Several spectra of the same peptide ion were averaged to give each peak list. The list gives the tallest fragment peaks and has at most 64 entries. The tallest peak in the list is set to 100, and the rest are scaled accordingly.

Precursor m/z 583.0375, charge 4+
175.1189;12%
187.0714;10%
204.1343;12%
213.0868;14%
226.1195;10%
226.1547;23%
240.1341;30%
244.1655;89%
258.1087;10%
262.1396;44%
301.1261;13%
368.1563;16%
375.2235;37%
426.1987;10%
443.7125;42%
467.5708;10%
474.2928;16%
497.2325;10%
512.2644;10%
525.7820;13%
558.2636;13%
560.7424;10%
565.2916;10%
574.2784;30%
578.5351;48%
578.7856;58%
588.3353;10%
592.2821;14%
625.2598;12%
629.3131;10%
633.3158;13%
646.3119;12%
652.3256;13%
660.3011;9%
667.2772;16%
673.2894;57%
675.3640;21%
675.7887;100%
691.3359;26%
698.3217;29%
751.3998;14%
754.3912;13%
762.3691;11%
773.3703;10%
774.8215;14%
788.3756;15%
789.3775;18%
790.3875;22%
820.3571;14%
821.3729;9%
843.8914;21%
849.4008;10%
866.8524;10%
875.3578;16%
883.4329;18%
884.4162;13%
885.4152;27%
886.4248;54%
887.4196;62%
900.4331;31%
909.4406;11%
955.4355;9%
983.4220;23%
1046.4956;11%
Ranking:
1. EKGEAYKKPDHYEEIHMPK (confident, 99%)
Mods: none
Chemical formula: C104H157N27O32S
Cleavages seen: 10 of 18
Protein's organism: Escherichia coli
Stretches of unproven order: E1-K2, G3-E4, A5-K7, P9-D10, E14-I15, H16-M17, P18-K19
Fragment matches:
ion	m/z
y(2)-H2O	226.1547
b(2)-H2O	240.1341
y(2)	244.1655
internal GEA	258.1087
b(4)-H2O	426.1987
b(5)-H2O	497.2325
y(4)	512.2644
precursor-H2O^4	578.5351
precursor-NH3^4	578.7856
y(9)^2	592.2821
y(15)^3	629.3131
b(11)-H2O^2	633.3158
b(6)-H2O	660.3011
y(17)^3	691.3359
y(11)^2	698.3217
y(6)	754.3912
y(12)^2	762.3691
b(13)^2	788.3756
b(7)-NH3	789.3775
b(14)-H2O^2	843.8914
y(7)	883.4329
b(15)-H2O^2	900.4331
b(15)^2	909.4406
y(8)	1046.4956

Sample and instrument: Species: Escherichia coli. Fragmentation technique: HCD.